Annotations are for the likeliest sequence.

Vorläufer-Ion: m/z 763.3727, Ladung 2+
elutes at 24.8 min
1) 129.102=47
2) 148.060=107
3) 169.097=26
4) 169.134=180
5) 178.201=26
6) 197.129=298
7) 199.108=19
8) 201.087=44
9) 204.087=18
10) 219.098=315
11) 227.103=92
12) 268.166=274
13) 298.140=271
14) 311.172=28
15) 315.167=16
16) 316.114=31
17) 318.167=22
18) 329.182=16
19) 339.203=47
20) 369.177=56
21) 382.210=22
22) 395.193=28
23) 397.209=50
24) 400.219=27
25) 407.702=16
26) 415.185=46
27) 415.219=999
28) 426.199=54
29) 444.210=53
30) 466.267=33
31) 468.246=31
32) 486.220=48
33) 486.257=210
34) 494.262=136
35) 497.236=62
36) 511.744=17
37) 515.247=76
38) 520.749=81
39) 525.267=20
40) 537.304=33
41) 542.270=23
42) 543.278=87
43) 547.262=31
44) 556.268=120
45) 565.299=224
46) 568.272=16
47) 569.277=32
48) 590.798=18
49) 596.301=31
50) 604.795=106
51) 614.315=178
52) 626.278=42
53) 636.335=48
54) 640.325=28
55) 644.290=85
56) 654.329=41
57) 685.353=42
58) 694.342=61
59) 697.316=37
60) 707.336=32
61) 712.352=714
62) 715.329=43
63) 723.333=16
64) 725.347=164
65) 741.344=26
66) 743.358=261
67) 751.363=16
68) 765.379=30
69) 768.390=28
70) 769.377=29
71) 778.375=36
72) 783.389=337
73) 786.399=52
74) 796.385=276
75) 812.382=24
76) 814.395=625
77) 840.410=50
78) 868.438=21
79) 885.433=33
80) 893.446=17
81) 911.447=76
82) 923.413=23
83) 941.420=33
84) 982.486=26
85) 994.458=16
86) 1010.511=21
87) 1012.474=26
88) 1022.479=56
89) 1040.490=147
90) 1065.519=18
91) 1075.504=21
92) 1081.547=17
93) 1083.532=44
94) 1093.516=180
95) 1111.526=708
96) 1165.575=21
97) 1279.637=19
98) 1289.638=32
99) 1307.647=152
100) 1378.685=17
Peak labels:
| m/z | ion |
|---|---|
| 148.060 | y1 |
| 169.097 | int AP |
| 169.134 | int PV-CO |
| 197.129 | int PV |
| 199.108 | int PE-CO |
| 201.087 | b2 |
| 219.098 | y2 |
| 227.103 | int PE |
| 268.166 | int VAP |
| 298.140 | int APE |
| 311.172 | b3-H2O |
| 315.167 | int AKD |
| 316.114 | int DAE |
| 318.167 | y3 |
| 329.182 | b3 |
| 339.203 | int APVA |
| 369.177 | int APEA |
| 395.193 | int PEAP |
| 397.209 | y4-H2O |
| 407.702 | b8 2+ |
| 415.185 | int DAEV |
| 415.219 | y4 |
| 426.199 | b4-H2O |
| 444.210 | b4 |
| 468.246 | y5-H2O |
| 486.257 | y5 |
| 494.262 | int PEAPV |
| 497.236 | b5-H2O |
| 511.744 | b10-H2O 2+ |
| 515.247 | b5 |
| 520.749 | b10 2+ |
| 547.262 | b11-H2O 2+ |
| 556.268 | b11 2+ |
| 565.299 | int PEAPVA |
| 604.795 | b12 2+ |
| 626.278 | b6-H2O |
| 644.290 | b6 |
| 654.329 | b13 2+ |
| 694.342 | y7-H2O |
| 712.352 | y7 |
| 725.347 | b7-H2O |
| 743.358 | b7 |
| 765.379 | y8-H2O |
| 783.389 | y8 |
| 786.399 | a8 |
| 796.385 | b8-H2O |
| 814.395 | b8 |
| 893.446 | b9-H2O |
| 911.447 | b9 |
| 1022.479 | b10-H2O |
| 1040.490 | b10 |
| 1083.532 | a11 |
| 1093.516 | b11-H2O |
| 1111.526 | b11 |
| 1289.638 | b13-H2O |
| 1307.647 | b13 |
| 1378.685 | b14 |
Top candidate: EAKDAEVAPEAPVAE
ID confidence: secure
Formula: C65H104N16O26 | Precursor error: +0.1 ppm | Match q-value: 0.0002 | Species: Physcomitrium patens | Observed mass: 1524.731 Da | Residues whose order the peaks leave open: E1-A2

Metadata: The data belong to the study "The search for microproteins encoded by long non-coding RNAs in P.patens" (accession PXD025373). The biological material was derived from Physcomitrium patens. Experimental condition: material: gametophore; extract: endogenous peptides. Proteolytic digestion was not part of the sample preparation. Note that the data were acquired on Q Exactive HF with HCD fragmentation.